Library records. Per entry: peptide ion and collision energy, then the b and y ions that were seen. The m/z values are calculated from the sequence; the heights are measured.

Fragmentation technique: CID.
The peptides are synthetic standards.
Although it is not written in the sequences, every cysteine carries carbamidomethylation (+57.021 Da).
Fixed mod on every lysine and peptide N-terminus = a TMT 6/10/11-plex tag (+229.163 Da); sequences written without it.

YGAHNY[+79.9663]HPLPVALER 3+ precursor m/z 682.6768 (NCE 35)
304.16 2 y2
329.68 4 b4 2+
342.71 5 y6 2+
386.70 11 b5 2+
393.23 3 b1
399.25 2 y7 2+
417.25 3 y3
447.77 4 y8 2+
450.26 5 b2
488.28 9 y4
508.22 47 b6 2+
516.30 7 y9 2+
521.29 9 b3
576.74 45 b7 2+
587.35 6 y5
625.27 27 b8 2+
637.82 16 y10 2+
658.35 28 b4
684.40 4 y6
694.84 3 y11 2+
730.34 3 b10 2+
763.37 8 y12 2+
772.39 10 b5
779.87 10 b11 2+
797.49 9 y7
798.89 4 y13 2+
815.39 9 b12 2+
827.40 9 y14 2+
871.93 3 b13 2+
894.54 100 y8
936.46 25 b14 2+
1015.42 16 b6
1031.60 6 y9
1152.48 9 b7
1362.62 1 b9

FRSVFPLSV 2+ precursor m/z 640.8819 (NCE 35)
205.12 7 y2
318.20 1 y3
360.22 5 b4 2+
377.24 4 b1
415.26 23 y4
433.76 34 b5 2+
482.28 79 b6 2+
533.34 10 b2
538.83 100 b7 2+
562.32 12 y5
582.34 85 b8 2+
620.37 8 b3
719.44 14 b4
866.51 68 b5
904.53 4 y8
963.56 3 b6
1076.65 29 b7
1163.68 2 b8

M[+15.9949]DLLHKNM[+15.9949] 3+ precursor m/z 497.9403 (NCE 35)
387.71 100 y4 2+
428.23 60 b5 2+
605.32 40 b3
606.86 60 b6 2+
637.35 40 y3
663.88 20 b7 2+
718.40 40 b4

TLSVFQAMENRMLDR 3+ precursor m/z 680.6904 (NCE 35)
331.22 3 b1
345.69 1 y5 2+
403.23 11 y3
444.30 4 b2
531.33 5 b3
532.75 1 y8 2+
534.27 3 y4
568.27 2 y9 2+
630.40 19 b4
632.30 3 y10 2+
705.83 1 y11 2+
753.90 5 b11 2+
755.37 4 y12 2+
777.47 6 b5
798.88 3 y13 2+
804.41 2 y6
819.42 5 b12 2+
855.43 8 y14 2+
875.96 7 b13 2+
905.53 7 b6
933.46 100 y7
976.57 5 b7
1107.61 1 b8
1236.65 4 b9

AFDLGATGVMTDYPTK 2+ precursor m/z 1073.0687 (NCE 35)
376.28 10 y1
448.28 5 b2
477.32 4 y2
563.30 49 b3
574.38 34 y3
671.35 2 y10 2+
676.39 13 b4
733.41 13 b5
737.44 100 y4
804.45 17 b6
852.47 8 y5
905.49 12 b7
953.51 13 y6
962.51 11 b8
1061.58 12 b9
1084.55 13 y7
1183.62 5 y8
1192.62 12 b10
1240.64 17 y9
1293.67 5 b11
1341.69 17 y10
1408.70 85 b12
1412.73 8 y11
1469.75 16 y12
1571.76 21 b13
1582.83 31 y13
1697.86 3 y14
1769.86 3 b15
1844.93 3 y15

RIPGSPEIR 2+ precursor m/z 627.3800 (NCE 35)
288.20 73 y2
370.73 1 b5 2+
386.27 16 b1
419.26 1 b6 2+
483.78 11 b7 2+
499.36 7 b2
514.30 4 y4
540.32 9 b8 2+
596.41 9 b3
601.33 2 y5
653.43 1 b4
658.35 1 y6
740.46 4 b5
755.40 18 y7
837.51 1 b6
868.49 22 y8
966.56 100 b7
1079.64 16 b8

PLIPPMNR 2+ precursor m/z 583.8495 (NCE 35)
175.12 3 y1
440.31 51 b2
517.26 4 y4
553.39 100 b3
614.31 91 y5
650.44 2 b4
727.39 18 y6
840.48 7 y7
878.54 5 b6
992.58 7 b7

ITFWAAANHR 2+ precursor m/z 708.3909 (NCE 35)
312.18 7 y2
343.25 43 b1
426.22 10 y3
444.30 24 b2
497.26 11 y4
537.27 1 y9 2+
568.30 22 y5
591.37 33 b3
621.34 17 b9 2+
639.33 36 y6
777.45 26 b4
825.41 45 y7
848.49 28 b5
919.52 24 b6
972.48 38 y8
990.56 23 b7
1073.53 100 y9
1104.60 30 b8
1241.66 27 b9

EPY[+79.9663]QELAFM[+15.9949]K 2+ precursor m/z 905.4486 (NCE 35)
359.21 90 b1
376.28 32 y1
523.31 8 y2
670.38 16 y3
677.82 8 y8 2+
699.30 3 b3
726.35 15 y9 2+
741.42 14 y4
827.35 16 b4
854.50 15 y5
956.40 7 b5
983.54 4 y6
1069.48 18 b6
1111.60 4 y7
1140.52 18 b7
1287.59 14 b8
1354.63 10 y8
1434.62 15 b9
1451.68 100 y9

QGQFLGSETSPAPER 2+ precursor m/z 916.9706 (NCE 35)
358.23 36 b1
401.21 20 y3
415.25 17 b2
472.25 5 y4
515.74 14 y10 2+
543.31 57 b3
569.30 42 y5
645.82 2 y12 2+
656.34 29 y6
690.38 67 b4
757.38 90 y7
803.46 73 b5
860.48 26 b6
886.43 23 y8
947.51 20 b7
973.46 23 y9
1030.48 100 y10
1076.56 69 b8
1143.56 55 y11
1177.61 32 b9
1264.64 53 b10
1290.63 57 y12
1361.69 4 b11
1418.69 12 y13
1432.73 59 b12
1475.71 87 y14
1658.82 40 b14

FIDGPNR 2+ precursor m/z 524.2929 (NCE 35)
175.12 4 y1
377.24 4 b1
443.24 95 y4
490.32 5 b2
558.26 1 y5
605.35 100 b3
662.37 3 b4
671.35 2 y6
759.42 3 b5
873.47 8 b6